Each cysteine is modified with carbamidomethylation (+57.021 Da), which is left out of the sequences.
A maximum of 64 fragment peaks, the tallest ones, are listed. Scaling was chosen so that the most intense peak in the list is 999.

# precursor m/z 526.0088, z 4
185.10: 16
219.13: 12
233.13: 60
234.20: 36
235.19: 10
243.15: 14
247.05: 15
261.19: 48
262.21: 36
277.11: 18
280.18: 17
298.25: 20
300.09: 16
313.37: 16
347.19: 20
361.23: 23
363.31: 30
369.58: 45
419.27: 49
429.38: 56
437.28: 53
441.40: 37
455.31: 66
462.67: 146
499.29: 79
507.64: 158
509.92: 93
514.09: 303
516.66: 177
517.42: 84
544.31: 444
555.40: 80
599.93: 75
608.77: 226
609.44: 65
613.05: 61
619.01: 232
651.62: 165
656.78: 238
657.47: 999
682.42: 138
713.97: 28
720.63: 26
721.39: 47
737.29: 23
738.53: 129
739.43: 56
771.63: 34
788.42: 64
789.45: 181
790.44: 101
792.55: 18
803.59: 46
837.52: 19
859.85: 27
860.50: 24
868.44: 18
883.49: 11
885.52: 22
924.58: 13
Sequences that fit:
#1 MDK[Label:13C(6)15N(2)]LGANFEYSVSTLHDR[Label:13C(6)15N(4)], probability 0.99
Chemical formula: C78[13C]12H139N19[15N]6O30S | Calculated monoisotopic mass: 2100.0065 Da | Precursor mass error: -0.2 ppm | Intensity explained: 44% | Backbone bonds with an ion: 6 of 17 | Protein: Elongation factor G (fusA, A6QEJ9) | Taxon: Staphylococcus aureus
Peak assignments: y3 at 437.28; b9²⁺ at 507.64; y9²⁺ at 544.31; y10²⁺ at 608.77; y5 at 651.62; y17³⁺ at 657.47; y11²⁺ or b12²⁺ at 682.42; y6 or b7 at 738.53; y14²⁺ at 803.59; b8 at 885.52

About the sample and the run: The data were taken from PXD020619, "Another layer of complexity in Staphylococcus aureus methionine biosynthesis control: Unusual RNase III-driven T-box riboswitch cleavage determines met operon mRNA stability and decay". Derived from Staphylococcus aureus subsp. aureus str. Newman. Sample details: strain: Newman; material: cells; medium: chemically defined medium without methionine; treatment: methionine addition after methionine deprivation; dose: 10 mM methionine. Cleaved with trypsin. Low-resolution MS/MS; allow 0.5 m/z on fragment masses.